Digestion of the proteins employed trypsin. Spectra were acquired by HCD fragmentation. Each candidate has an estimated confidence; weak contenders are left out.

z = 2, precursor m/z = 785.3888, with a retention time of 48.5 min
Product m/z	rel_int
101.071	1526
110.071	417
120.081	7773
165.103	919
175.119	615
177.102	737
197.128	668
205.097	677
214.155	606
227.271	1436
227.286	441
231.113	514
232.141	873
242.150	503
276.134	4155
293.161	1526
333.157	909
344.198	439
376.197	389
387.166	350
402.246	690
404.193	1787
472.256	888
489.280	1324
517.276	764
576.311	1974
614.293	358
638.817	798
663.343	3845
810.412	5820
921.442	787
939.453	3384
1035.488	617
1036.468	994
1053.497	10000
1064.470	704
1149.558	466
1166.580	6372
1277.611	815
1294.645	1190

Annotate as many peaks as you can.
101.071  a2+
120.081  Imm-F
175.119  y1+
177.102  int GF-CO
205.097  int GF
214.155  int QL-CO
232.141  y2+
242.150  int QL
276.134  b3+
333.157  int GFQ
376.197  a4+
387.166  b4-NH3+
402.246  y4+
404.193  b4+
472.256  y5-NH3+
489.280  y5+
517.276  b5+
576.311  y6+
614.293  b6-NH3+
638.817  y12-H2O++
663.343  y7+
810.412  y8+
921.442  y9-H2O+
939.453  y9+
1035.488  y10-H2O+
1036.468  y10-NH3+
1053.497  y10+
1064.470  b10-NH3+
1149.558  y11-NH3+
1166.580  y11+
1277.611  y12-NH3+
1294.645  y12+

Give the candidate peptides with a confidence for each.
AGFQLNEFSSSGLGR (almost certain, 99%)

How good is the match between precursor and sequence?
The calculated m/z is 785.3864, so the error is +3.0 ppm.

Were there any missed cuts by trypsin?
Count: 0.